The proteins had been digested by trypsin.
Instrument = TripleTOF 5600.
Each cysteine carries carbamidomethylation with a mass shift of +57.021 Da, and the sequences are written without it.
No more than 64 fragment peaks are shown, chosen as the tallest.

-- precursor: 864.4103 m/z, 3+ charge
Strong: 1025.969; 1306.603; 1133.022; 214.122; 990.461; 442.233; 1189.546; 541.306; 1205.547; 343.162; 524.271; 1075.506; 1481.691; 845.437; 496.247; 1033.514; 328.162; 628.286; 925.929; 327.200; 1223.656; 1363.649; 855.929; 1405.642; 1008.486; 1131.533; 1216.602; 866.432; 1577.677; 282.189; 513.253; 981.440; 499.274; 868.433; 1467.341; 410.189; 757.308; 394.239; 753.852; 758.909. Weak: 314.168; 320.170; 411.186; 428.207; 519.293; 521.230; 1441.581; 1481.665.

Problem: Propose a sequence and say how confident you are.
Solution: VNIDVAEDGTATVTGDVASQEDKEK
Estimated probability: 0.99
Other contenders: n/a

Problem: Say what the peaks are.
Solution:
mz,ion
519.293,y4
1033.514,y9
1205.547,y11
1306.603,y12
1405.642,y13
753.852,y14²⁺
868.433,y17²⁺
925.929,y18²⁺
990.461,y19²⁺
1025.969,y20²⁺
1075.506,y21²⁺
1133.022,y22²⁺
1189.546,y23²⁺
214.122,b2
327.200,b3
442.233,b4
541.306,b5
1131.533,y10-NH3
981.440,y19-H2O²⁺
524.271,b5-NH3
343.162,internal NID